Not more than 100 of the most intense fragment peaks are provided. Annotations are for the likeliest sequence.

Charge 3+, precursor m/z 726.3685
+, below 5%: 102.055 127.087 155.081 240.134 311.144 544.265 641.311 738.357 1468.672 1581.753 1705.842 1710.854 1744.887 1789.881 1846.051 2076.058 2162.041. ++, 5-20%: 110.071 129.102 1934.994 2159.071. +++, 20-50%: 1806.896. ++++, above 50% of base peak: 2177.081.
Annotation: {"y12": 1468.672, "y13 +L": 1581.753, "y15 +PK": 1806.896, "y16 +K": 1934.994, "y1-H2O": 102.055, "y15-NH3": 1789.881, "prec": 2177.081, "immonium H": 110.071}
Interpretation: (ac)-AEKPKLHYFNARGRMEST - 0.60
Measured neutral mass: 2176.084 Da

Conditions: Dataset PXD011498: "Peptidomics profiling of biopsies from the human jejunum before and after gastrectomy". Sampled organism(s): Homo sapiens. The sample: material: jejunum biopsy tissue; extract: peptides, guanidine HCl homogenate, acetonitrile precipitation, HLB solid phase extraction, reduced and alkylated. Digestion enzyme: none used. MS/MS acquired on Q Exactive.